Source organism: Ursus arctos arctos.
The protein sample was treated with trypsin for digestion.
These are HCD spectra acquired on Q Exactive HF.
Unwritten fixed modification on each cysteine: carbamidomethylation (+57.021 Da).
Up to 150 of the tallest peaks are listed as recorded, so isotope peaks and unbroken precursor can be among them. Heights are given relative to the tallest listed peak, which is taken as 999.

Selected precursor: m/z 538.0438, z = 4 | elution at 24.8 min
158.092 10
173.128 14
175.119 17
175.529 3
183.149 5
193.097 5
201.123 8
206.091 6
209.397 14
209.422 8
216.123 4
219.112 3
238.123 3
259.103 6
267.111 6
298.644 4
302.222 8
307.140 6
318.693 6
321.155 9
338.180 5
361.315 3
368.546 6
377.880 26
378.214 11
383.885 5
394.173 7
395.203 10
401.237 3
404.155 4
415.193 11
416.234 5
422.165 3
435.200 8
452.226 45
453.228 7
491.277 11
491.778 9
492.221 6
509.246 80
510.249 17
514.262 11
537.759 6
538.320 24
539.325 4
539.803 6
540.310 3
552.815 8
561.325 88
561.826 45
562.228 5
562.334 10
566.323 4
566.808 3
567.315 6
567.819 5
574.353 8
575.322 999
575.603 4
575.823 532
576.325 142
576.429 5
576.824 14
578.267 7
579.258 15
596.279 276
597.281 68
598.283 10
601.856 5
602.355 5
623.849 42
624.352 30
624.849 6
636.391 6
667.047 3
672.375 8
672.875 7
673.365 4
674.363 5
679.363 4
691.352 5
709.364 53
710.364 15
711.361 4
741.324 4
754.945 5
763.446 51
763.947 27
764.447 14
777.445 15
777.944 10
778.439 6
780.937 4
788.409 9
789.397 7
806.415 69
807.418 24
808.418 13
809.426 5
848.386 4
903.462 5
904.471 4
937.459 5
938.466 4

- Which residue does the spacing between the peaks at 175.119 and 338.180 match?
  The spacing of 163.061 matches tyrosine (Y), whose residue mass is 163.063.

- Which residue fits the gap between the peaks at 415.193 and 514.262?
  The gap amounts to 99.069; the matching residue is valine (V) at residue mass 99.068.

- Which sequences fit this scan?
  REEVPTLRPAPPPISGGGYR
Confidence in the match: almost certain
Other contenders: nothing close

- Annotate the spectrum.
  175.119 -> y1, 338.180 -> y2, 395.203 -> y3, 452.226 -> y4, 509.246 -> y5, 596.279 -> y6, 298.644 -> y6²⁺, 709.364 -> y7, 806.415 -> y8, 903.462 -> y9, 415.193 -> b3, 514.262 -> b4, 491.277 -> b8²⁺, 539.803 -> b9²⁺, 575.322 -> b10²⁺, 383.885 -> b10³⁺, 623.849 -> b11²⁺, 416.234 -> b11³⁺, 672.375 -> b12²⁺, 777.445 -> b14²⁺, 158.092 -> y1-NH3, 321.155 -> y2-NH3, 435.200 -> y4-NH3, 492.221 -> y5-NH3, 578.267 -> y6-H2O, 579.258 -> y6-NH3, 691.352 -> y7-H2O, 788.409 -> y8-H2O, 566.323 -> b10-H2O²⁺, 566.808 -> b10-NH3²⁺, 173.128 -> internal-IS-CO, 201.123 -> internal-IS, 259.103 -> internal-SGGG, 453.228 -> y4 M+1, 491.778 -> b8²⁺ M+1, 510.249 -> y5 M+1, 540.310 -> b9²⁺ M+1, 575.823 -> b10²⁺ M+1, 576.325 -> b10²⁺ M+2, 576.824 -> b10²⁺ M+3, 597.281 -> y6 M+1, 598.283 -> y6 M+2, 624.352 -> b11²⁺ M+1, 624.849 -> b11²⁺ M+2, 672.875 -> b12²⁺ M+1, 710.364 -> y7 M+1, 711.361 -> y7 M+2, 777.944 -> b14²⁺ M+1, 778.439 -> b14²⁺ M+2, 807.418 -> y8 M+1, 808.418 -> y8 M+2, 809.426 -> y8 M+3, 904.471 -> y9 M+1

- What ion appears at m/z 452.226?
  For m/z 452.226, the assignment is y4: the last 4 residues (GGYR), charge 1+.

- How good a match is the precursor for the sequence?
  The m/z calculates to 538.0433, so the error is +1.0 ppm.